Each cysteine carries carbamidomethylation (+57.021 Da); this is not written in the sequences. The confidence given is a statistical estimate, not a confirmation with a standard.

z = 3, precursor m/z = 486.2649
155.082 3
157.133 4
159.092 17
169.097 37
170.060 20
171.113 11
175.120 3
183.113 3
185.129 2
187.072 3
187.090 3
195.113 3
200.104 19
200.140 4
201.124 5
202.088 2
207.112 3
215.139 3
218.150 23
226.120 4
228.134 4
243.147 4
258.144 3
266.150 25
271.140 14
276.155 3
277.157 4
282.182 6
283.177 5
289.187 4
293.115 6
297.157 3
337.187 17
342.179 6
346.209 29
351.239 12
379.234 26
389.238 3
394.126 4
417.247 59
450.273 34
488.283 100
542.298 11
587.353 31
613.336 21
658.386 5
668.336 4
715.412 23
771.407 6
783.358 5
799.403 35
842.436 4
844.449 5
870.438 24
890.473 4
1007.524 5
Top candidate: APPAIYEGAVAAGAAK (98%)
Calculated mass: 1455.7722 Da
Share of listed intensity explained: 83%
Cleavages seen: 13 of 15
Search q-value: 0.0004
Measured neutral mass: 1455.773 Da
Order taken from the database: A1-P2, A15-K16
Marked peaks:
155.082 3 ?
157.133 4 int(AI-CO)
159.092 17 ?
169.097 37 b2
170.060 20 ?
171.113 11 int(AV)
175.120 3 ?
183.113 3 ?
185.129 2 int(AI)
187.072 3 int(EG)
187.090 3 ?
195.113 3 int(PP)
200.104 19 int(AAG)
200.140 4 y2-H2O
201.124 5 y2-NH3
202.088 2 ?
207.112 3 ?
215.139 3 ?
218.150 23 y2
226.120 4 ?
228.134 4 int(GAV)
243.147 4 ?
258.144 3 ?
266.150 25 b3
271.140 14 int(AAGA)
276.155 3 ?
277.157 4 int(IY)
282.182 6 int(PAI)
283.177 5 ?
289.187 4 y3
293.115 6 int(YE)
297.157 3 ?
337.187 17 b4
342.179 6 ?
346.209 29 y4
351.239 12 ?
379.234 26 int(PPAI)
389.238 3 ?
394.126 4 ?
417.247 59 y5
450.273 34 b5
488.283 100 y6
542.298 11 int(PPAIY)
587.353 31 y7
613.336 21 b6
658.386 5 y8
668.336 4 ?
715.412 23 y9
771.407 6 a8
783.358 5 ?
799.403 35 b8
842.436 4 ?
844.449 5 y10
870.438 24 b9
890.473 4 ?
1007.524 5 y11

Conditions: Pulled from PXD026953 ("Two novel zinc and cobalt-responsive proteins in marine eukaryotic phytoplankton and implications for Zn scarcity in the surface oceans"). Sample details: organism: Thalassiosira pseudonana; strain: CCMP1335; material: whole cells; treatment: cobalt added (no zinc); time: log phase; medium: EDTA-buffered trace metal seawater medium. The peptides result from digestion with trypsin. The experiment used Q Exactive as its mass spectrometer.